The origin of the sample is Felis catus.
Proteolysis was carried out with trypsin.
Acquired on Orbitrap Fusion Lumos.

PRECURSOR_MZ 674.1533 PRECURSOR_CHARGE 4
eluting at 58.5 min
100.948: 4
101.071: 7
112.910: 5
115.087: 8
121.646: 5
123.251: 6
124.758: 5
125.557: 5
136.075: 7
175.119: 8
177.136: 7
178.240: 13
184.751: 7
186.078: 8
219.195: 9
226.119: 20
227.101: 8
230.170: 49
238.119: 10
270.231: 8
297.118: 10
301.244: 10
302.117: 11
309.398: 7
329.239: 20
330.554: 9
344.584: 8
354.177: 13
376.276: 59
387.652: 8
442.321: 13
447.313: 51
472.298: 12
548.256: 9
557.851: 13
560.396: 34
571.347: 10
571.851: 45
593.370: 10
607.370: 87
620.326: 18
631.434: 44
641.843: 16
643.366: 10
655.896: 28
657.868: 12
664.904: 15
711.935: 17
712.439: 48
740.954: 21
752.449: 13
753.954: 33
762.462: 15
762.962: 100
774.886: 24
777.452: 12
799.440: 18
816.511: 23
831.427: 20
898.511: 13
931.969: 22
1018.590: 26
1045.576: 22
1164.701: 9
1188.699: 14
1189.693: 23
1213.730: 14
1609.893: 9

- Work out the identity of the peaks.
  {"101.071": "immonium Q", "226.119": "internal PQ", "230.170": "intact tag", "354.177": "internal PQQ", "376.276": "y1", "447.313": "y2", "560.396": "y3", "571.851": "b6(2+)", "607.370": "b7(2+)", "631.434": "y4", "655.896": "b8(2+)", "712.439": "b9(2+)", "753.954": "b10-18(2+)", "762.962": "b10(2+)", "816.511": "y6", "1213.730": "b7"}

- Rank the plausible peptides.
  (tmt)-LK(tmt)EQGQAPITPQQGQALAK(tmt) (very high)

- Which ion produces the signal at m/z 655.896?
  Peak at m/z 655.896, assigned b8(2+): the first 8 residues (LKEQGQAP), charge 2+.

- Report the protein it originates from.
  Ras homolog family member G (RHOG, A0ABI7ZSG2), residues 171 to 189.

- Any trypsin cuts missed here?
  1, located after K2.

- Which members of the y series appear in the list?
  y1, y2, y3, y4 and y6.